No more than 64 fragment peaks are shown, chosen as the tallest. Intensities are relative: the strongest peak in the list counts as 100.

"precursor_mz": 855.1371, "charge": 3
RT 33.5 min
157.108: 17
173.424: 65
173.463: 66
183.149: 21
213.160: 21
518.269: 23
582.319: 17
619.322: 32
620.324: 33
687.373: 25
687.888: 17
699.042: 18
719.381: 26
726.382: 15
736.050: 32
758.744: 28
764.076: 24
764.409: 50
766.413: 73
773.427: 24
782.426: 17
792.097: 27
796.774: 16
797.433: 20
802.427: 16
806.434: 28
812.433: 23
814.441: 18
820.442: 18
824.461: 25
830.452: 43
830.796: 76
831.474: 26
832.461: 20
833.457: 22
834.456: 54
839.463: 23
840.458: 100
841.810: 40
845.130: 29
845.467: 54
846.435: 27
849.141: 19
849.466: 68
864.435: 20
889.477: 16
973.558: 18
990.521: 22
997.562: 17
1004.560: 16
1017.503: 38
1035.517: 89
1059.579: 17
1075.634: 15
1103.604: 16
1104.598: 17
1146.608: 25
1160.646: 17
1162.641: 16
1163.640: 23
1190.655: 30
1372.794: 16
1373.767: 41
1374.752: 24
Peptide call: RSAIGSFLGTLSPLKPGDLGAQIVK with a calcium ion in place of two protons (+37.947 Da); the site is not settled
Posterior probability: 40%
Alternative assignments: none in contention
Measured neutral mass: 2562.389 Da
Assignments: 518.269 is y_10²⁺, 582.319 is y_11²⁺, 687.373 is y_13²⁺, 719.381 is b_7, 832.461 is b_8, 833.457 is b_17-NH3²⁺, 849.141 is p-H2O³⁺, 849.466 is p-NH3³⁺, 889.477 is b_9, 990.521 is b_10, 1017.503 is y_10-H2O, 1035.517 is y_10, 1059.579 is y_21-H2O²⁺, 1103.604 is b_11, 1104.598 is b_11 M+1, 1160.646 is y_23²⁺, 1190.655 is b_12, 1373.767 is y_13

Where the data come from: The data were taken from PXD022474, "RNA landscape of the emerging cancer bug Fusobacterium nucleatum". Species: Fusobacterium nucleatum subsp. nucleatum ATCC 23726. Sample conditions: strain: ATCC 23726. Proteins were subjected to digestion with trypsin. Peptides were fragmented with HCD and the spectra were recorded on Orbitrap Fusion.